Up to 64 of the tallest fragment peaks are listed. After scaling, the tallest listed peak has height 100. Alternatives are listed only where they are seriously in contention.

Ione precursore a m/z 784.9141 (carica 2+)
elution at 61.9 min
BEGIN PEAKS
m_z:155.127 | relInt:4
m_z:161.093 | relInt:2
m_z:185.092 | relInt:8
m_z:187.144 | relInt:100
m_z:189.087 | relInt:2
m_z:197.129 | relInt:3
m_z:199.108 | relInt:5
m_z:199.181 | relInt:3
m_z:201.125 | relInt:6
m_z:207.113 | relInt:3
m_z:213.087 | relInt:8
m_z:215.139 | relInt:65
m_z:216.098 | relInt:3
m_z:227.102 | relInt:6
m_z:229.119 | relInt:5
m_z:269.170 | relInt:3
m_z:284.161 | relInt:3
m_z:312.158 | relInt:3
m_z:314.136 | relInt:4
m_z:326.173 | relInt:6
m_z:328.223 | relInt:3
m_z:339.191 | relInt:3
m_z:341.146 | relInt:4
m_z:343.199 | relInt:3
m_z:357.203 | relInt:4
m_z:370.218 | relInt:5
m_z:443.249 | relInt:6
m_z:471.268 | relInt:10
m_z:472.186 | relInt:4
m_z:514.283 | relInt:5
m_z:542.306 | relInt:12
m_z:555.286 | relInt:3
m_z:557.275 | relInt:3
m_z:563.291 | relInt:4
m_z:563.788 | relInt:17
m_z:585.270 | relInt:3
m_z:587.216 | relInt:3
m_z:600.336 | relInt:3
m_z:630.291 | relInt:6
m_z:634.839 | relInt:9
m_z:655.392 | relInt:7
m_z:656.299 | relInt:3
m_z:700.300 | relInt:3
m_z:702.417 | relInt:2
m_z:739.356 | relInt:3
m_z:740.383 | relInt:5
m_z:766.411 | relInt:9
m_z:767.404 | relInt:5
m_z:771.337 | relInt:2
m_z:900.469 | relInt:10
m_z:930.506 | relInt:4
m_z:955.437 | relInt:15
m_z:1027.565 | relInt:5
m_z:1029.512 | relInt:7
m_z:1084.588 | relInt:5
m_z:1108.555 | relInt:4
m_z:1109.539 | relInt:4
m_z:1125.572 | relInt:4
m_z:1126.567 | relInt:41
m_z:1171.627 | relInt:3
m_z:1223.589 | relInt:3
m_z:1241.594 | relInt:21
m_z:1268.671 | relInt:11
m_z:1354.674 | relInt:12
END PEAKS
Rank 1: TLIDPENMLATTNK[Label:13C(6)15N(2)], probability 0.90
Chemical formula: C60[13C]6H113N15[15N]2O24S | Intensity explained: 73% | Bonds covered: 11 of 13 | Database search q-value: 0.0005 | From protein: Serine/threonine-protein phosphatase 4 regulatory subunit 3B (PPP4R3B, Q5MIZ7) | Position in protein: 443-456 | Protein's organism: Homo sapiens | Order not shown by the fragments: T1-L2, N7-M8
Interpreted peaks: 155.13 y_1; 269.17 y_2; 370.22 y_3; 471.27 y_4; 542.31 y_5; 655.39 y_6; 900.47 y_8; 1029.51 y_9; 1126.57 y_10; 563.79 y_10++; 1241.59 y_11; 1354.67 y_12; 215.14 b_2; 328.22 b_3; 443.25 b_4; 1108.56 y_10-H2O; 1109.54 y_10-NH3; 1223.59 y_11-H2O; 197.13 b_2-H2O; 187.14 a_2; 185.09 internal DP-CO; 199.11 internal PE-CO; 201.13 internal ID-CO; 213.09 internal DP; 216.10 internal TN; 227.10 internal PE; 229.12 internal ID; 326.17 internal IDP; 341.15 internal PEN; 472.19 internal PENM; 585.27 internal PENML

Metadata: Organism(s): Homo sapiens. Recorded for this sample: strain: HAP1; material: cells; dose: 5 µM; time: 4 hours; extract: diGly (ubiquitin remnant) peptide enrichment. Proteins were cut into peptides with trypsin. Mass spectrometer: Q Exactive Plus. Fragmentation method: HCD.